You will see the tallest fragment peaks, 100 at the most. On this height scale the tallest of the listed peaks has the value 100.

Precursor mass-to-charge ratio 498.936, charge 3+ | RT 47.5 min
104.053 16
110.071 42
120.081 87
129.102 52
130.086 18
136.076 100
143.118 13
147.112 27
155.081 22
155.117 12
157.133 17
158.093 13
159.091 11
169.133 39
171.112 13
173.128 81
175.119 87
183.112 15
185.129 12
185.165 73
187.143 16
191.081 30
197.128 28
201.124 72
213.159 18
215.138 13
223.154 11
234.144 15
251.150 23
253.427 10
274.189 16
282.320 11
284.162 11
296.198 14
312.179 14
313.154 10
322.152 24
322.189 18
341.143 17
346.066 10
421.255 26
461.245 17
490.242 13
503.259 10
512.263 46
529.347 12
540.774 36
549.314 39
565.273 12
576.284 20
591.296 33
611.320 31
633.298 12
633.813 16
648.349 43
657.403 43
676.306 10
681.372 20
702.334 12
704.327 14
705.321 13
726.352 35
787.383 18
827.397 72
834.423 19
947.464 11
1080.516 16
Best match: LSLTGPVTDDALHR
Assignment confidence: 0.99
Molecular formula: C64H107N19O22 | Monoisotopic mass: 1493.7838 Da | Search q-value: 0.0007 | Protein match: Ras-interacting protein 1 (RASIP1, E1BDB1) | Species: Bos taurus | Order not fixed by the main ion series: L1-S2, P6-V7, D10-L12
Identified fragments: y1 at 175.119, y2 at 312.179, y5 at 611.320, y6 at 726.352, y7 at 827.397, y9^2 at 512.263, y10^2 at 540.774, y11^2 at 591.296, b2 at 201.124, y1-NH3 at 158.093, y9-H2O^2 at 503.259, b2-H2O at 183.112, b3-H2O at 296.198, a2 at 173.128, ALH internal at 322.189, imm(H) at 110.071

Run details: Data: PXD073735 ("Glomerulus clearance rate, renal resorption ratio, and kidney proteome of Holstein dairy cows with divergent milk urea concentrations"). The sample under study is from Bos taurus. The sample: strain: German Holstein; material: kidney cortex and medulla; medium: total mixed ration, 15% crude protein. Digest: trypsin. The experiment used Q Exactive HF as its mass spectrometer.